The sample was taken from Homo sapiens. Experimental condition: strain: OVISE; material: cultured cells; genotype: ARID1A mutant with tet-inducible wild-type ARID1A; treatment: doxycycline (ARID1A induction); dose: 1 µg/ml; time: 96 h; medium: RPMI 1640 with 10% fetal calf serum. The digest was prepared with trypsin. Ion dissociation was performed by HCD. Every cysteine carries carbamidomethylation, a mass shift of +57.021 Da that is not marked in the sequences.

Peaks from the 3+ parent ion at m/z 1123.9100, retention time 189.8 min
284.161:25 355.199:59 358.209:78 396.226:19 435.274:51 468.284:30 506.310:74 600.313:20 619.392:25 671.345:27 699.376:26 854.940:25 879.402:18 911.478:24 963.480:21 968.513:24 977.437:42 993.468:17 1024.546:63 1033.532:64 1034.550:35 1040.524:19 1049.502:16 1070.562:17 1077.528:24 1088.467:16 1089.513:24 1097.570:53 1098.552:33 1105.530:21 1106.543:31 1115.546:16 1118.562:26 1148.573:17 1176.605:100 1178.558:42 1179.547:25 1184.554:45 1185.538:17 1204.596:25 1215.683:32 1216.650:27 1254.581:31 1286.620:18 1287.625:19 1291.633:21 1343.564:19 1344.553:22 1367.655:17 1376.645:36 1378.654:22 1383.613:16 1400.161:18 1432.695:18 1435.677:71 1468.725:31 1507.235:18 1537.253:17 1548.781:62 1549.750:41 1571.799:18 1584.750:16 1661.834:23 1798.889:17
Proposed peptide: AIIHAINDDNVPGLQHLLGSLSNYDVNQPNK
Confidence: 0.99
Elemental formula: C147H233N43O48; Monoisotopic mass: 3368.7113 Da; Precursor mass error: -0.9 ppm; Bonds covered: 16 of 30; Organism: Homo sapiens
Fragment annotation: 1176.61 b11, 358.21 y3, 506.31 b5, 1435.68 y13, 1548.78 y14, 1097.57 y20++, 435.27 b4, 1178.56 y10, 699.38 y6, 619.39 b6, 854.94 b16++, 1077.53 b10, 911.48 b17++, 1661.83 y15, 1378.65 y12, 963.48 b9, 1291.63 y11, 600.31 y5, 1040.52 y19-NH3++, 396.23 internal-PGLQ, 1432.70 y26++, 1571.80 b15, 1367.66 y25-NH3++, 1798.89 y16